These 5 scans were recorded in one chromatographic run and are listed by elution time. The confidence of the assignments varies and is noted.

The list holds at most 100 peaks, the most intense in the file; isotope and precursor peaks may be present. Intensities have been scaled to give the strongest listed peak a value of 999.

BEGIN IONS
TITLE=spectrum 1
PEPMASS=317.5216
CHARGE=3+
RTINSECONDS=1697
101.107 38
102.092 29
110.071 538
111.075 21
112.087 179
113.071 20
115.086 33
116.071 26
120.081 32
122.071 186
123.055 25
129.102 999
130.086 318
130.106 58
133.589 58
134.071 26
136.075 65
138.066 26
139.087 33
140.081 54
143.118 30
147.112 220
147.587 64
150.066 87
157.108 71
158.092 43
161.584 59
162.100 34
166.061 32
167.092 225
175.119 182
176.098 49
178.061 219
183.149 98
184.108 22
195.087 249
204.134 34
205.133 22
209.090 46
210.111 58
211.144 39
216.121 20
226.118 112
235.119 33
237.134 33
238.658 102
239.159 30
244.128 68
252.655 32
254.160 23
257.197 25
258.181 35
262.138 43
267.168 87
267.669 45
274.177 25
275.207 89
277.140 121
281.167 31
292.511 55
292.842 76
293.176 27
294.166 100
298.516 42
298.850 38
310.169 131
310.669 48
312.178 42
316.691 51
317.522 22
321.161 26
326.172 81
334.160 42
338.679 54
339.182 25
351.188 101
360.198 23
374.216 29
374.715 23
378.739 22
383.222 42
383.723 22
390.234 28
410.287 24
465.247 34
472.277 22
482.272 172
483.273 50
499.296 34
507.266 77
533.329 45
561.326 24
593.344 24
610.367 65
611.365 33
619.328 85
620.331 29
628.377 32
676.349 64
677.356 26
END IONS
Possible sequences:
* GHRPLDKK [very high]
Taxon: Homo sapiens | Precursor neutral mass: 949.543 Da
Explained peaks: 129.102 -> y1-H2O; 110.071 -> immonium H; 130.086 -> y1-NH3; 195.087 -> b2; 167.092 -> a2; 147.112 -> y1; 112.087 -> immonium R-NH3; 482.272 -> int(RPLD); 351.188 -> b3; 275.207 -> y2; 326.172 -> int(PLD); 676.349 -> b6; 130.106 -> y1-H2O 13C; 338.679 -> b6++; 483.273 -> int(RPLD) 13C; 176.098 -> b3++; 533.329 -> a5; 334.160 -> b3-NH3; 298.516 -> y7+++; 298.850 -> y7+++ 13C; 101.107 -> immonium K; 258.181 -> y2-NH3; 281.167 -> b5++; 390.234 -> y3; 677.356 -> b6 13C; 339.182 -> b6++ 13C; 257.197 -> y2-H2O; 561.326 -> b5; 317.522 -> prec+++; 378.739 -> y6++; 111.075 -> immonium H 13C

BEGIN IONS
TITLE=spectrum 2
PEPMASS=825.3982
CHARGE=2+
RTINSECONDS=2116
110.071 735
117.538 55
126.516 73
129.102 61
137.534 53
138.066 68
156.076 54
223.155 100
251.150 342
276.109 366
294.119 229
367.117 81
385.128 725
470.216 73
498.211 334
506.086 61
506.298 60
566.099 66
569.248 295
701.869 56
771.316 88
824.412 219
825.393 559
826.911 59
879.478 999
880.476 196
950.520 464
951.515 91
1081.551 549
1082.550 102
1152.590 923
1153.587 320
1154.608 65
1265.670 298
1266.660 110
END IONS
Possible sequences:
* SC(+57.02)HLAMAPNHAVVSR [high]
Taxon: Homo sapiens | Precursor neutral mass: 1648.782 Da
Explained peaks: 879.478 -> y8; 1152.590 -> y11; 110.071 -> immonium H; 385.128 -> b3; 1081.551 -> y10; 950.520 -> y9; 251.150 -> int(HL); 498.211 -> b4; 1153.587 -> y11 13C; 1265.670 -> y12; 569.248 -> b5; 880.476 -> y8 13C; 1082.550 -> y10 13C; 223.155 -> int(HL-CO); 771.316 -> b7; 367.117 -> b3-H2O; 470.216 -> a4; 701.869 -> y13++

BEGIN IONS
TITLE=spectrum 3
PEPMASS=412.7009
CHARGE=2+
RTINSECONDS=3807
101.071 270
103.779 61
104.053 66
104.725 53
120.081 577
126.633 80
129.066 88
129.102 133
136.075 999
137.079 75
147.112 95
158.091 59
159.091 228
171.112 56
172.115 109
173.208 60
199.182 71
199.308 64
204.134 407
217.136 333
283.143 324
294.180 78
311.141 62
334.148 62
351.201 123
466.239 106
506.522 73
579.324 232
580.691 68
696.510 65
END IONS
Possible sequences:
* MNLDFGK [very high]
Taxon: Homo sapiens | Precursor neutral mass: 823.387 Da
Explained peaks: 120.081 -> immonium F; 204.134 -> y2; 579.324 -> y5; 129.102 -> y1-H2O; 351.201 -> y3; 466.239 -> y4; 147.112 -> y1; 104.053 -> immonium M

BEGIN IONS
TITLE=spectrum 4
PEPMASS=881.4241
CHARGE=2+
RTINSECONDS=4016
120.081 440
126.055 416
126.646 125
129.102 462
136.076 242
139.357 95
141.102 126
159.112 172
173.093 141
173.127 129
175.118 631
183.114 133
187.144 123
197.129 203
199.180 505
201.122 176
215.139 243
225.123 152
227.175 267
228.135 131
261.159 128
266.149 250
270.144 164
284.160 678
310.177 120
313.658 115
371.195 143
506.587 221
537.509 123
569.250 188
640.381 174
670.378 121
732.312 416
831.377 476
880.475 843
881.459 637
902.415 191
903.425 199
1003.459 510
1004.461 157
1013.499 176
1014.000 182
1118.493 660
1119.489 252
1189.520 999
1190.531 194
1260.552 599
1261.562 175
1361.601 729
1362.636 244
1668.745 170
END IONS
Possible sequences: no confident match
Precursor neutral mass: 1760.834 Da

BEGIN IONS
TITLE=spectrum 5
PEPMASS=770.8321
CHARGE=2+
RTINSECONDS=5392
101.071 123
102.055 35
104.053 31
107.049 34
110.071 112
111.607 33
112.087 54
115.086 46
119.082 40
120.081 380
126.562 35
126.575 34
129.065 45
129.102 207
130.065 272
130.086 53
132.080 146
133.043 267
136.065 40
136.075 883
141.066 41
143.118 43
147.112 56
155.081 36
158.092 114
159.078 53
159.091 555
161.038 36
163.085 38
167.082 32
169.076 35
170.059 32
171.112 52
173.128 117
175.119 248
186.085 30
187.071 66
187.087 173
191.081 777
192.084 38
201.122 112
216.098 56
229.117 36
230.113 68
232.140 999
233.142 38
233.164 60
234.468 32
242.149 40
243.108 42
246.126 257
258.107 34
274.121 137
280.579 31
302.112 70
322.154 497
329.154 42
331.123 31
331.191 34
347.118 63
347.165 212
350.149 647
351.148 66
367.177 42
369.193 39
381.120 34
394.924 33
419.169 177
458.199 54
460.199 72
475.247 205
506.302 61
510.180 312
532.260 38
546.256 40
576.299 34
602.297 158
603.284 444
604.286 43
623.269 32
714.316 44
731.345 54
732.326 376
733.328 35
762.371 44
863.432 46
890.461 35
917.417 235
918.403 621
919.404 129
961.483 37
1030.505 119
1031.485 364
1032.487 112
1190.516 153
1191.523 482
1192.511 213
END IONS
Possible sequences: no reliable match
Precursor neutral mass: 1539.650 Da

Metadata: The study covers Mycobacterium tuberculosis and Homo sapiens. Proteins digested by filter-aided sample preparation (FASP) with trypsin; shotgun LC-MS/MS on an Ultimate 3000 nano-LC coupled to a Q Exactive mass spectrometer, data-dependent acquisition. Sample details: extract: FASP tryptic digest. The protein sample was treated with trypsin for digestion. Instrument used: Q Exactive. Fragmentation used: HCD.